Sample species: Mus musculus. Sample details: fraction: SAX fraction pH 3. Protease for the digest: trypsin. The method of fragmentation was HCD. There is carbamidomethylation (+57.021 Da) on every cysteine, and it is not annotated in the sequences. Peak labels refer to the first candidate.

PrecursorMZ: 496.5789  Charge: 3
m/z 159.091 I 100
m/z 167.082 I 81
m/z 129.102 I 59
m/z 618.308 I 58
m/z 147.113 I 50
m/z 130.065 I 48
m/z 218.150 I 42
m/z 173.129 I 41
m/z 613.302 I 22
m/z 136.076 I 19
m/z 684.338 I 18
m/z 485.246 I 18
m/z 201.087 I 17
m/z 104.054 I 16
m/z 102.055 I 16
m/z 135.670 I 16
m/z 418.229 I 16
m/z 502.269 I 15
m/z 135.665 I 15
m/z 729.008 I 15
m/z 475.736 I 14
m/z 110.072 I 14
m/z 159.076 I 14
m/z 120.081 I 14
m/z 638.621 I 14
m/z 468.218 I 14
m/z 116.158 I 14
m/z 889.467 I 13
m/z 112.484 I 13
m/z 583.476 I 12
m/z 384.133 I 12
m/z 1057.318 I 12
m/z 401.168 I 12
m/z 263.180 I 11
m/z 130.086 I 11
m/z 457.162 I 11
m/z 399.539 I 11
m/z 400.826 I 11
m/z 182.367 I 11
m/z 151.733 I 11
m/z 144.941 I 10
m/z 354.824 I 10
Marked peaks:
147.113: y1
218.150: y2
418.229: y4
618.308: y6
485.246: b4
613.302: b5
684.338: b6
129.102: y1-H2O
130.086: y1-NH3
468.218: b4-NH3
401.168: int(AEAE)
102.055: imm. E
159.091: imm. W
Peptide call: QREAQAWAEAEAK
Match probability: 99%
Modified residues: none
Chemical formula: C63H98N20O22
Bond coverage: 7 of 12
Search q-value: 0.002
Protein match: LIM domain only 7 (Lmo7, A0AAQ4VMW3)
Location: 1368-1380
Organism: Mus musculus